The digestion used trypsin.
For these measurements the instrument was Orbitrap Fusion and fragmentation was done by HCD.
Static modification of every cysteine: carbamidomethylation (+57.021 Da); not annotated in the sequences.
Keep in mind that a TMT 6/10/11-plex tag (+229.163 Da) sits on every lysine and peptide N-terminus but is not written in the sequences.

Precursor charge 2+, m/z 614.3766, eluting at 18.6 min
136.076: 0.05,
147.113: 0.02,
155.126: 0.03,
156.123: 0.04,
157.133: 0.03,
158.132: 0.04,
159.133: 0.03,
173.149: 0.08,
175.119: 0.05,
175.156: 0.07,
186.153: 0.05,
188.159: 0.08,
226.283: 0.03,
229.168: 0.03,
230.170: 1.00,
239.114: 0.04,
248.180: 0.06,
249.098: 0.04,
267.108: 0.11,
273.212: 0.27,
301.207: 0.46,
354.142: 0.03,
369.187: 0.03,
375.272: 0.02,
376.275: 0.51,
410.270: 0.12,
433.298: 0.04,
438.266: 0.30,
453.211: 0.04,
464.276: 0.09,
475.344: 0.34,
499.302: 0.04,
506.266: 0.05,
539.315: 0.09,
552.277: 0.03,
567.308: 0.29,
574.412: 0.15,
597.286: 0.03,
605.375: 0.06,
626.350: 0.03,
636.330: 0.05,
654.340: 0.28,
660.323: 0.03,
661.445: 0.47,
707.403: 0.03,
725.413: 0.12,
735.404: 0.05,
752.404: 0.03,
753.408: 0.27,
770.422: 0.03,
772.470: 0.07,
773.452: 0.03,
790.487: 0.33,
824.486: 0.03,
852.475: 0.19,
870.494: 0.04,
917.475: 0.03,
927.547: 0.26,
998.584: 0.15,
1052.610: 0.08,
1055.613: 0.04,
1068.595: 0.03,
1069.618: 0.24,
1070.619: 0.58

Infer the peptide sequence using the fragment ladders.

The precursor sits at m/z 614.3766 with charge 2+, so the neutral mass is 1226.739 Da.

Starting from water plus a proton (19.018), the y series reads from the C-terminus:
y1 376.275: +357.257 = K(+229.16)
y2 475.344: +99.069 = V
y3 574.412: +99.068 = V
y4 661.445: +87.033 = S
y5 790.487: +129.042 = E
y6 927.547: +137.060 = H
What remains between the final y ion and the whole peptide (MH+)? 300.20 = A with the terminal +229.16

In the b series, reading runs from the N-terminus and begins at a proton (1.007):
b1 301.207: +300.200 = A with the terminal +229.16
b2 438.266: +137.059 = H
b3 567.308: +129.042 = E
b4 654.340: +87.032 = S
b5 753.408: +99.068 = V
b6 852.475: +99.067 = V
How far from the last b ion to MH+ minus water? 357.26 = K(+229.16)

AHESVVK, calculated mass 1226.739 Da, is the peptide that was matched.

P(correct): 99%
Peaks accounted for: 230.170 is intact tag | 376.275 is y1 | 661.445 is y4 | 301.207 is b1 | 475.344 is y2 | 790.487 is y5 | 438.266 is b2 | 567.308 is b3 | 654.340 is b4 | 753.408 is b5 | 273.212 is a1 | 927.547 is y6 | 852.475 is b6 | 574.412 is y3 | 725.413 is a5 | 410.270 is a2 | 267.108 is int HE | 464.276 is y6²⁺ | 539.315 is a3 | 772.470 is y5-H2O | 605.375 is prec-H2O²⁺ | 735.404 is b5-H2O | 636.330 is b4-H2O | 239.114 is int HE-CO | 249.098 is int HE-H2O | 453.211 is int HESV | 824.486 is a6 | 626.350 is a4 | 354.142 is int HES